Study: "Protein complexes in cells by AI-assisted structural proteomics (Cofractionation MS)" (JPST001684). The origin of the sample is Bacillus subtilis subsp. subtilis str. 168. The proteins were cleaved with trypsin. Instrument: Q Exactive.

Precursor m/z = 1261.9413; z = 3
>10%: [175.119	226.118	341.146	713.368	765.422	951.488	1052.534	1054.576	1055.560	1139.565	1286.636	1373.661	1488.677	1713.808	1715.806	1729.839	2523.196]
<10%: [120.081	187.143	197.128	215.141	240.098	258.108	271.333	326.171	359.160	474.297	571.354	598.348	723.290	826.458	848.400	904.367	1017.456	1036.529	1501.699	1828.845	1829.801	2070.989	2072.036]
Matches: {"ITEQEMEGVPHHLIDILDPQDSFSTADYQSLVR": "probable"}
PTMs: none | Elemental formula: C165H255N43O57S | Precursor mass error: -2.0 ppm | Intensity explained: 76% | Backbone bonds with an ion: 15 of 32 | Protein: tRNA dimethylallyltransferase (miaA, O31795) | Position in protein: 53-85 | Organism: Bacillus subtilis | Precursor neutral mass: 3782.802 Da | Residues whose order the peaks leave open: I1-T2, E3-V9, P10-L13, I14-D15, P19-Q20, A26-D27, Y28-Q29, S30-V32
Fragment ions:
y(15)	1713.808
y(10)	1139.565
y(12)	1373.661
y(13)	1488.677
y(6)	765.422
b(15)	1729.839
y(9)	1052.534
int DPQ	341.146
y(11)	1286.636
y(1)	175.119
int PQ	226.118
int PHHLID	713.368
y(8)	951.488
b(3)-H2O	326.171
b(2)	215.141
b(2)-H2O	197.128
b(13)	1501.699
a(2)	187.143
b(9)	1017.456
b(18)	2070.989
y(16)	1828.845
int EQ	258.108
y(4)	474.297
int EQ-H2O	240.098
y(15)-H2O^2+	848.400
int PHHLI	598.348
imm(F)	120.081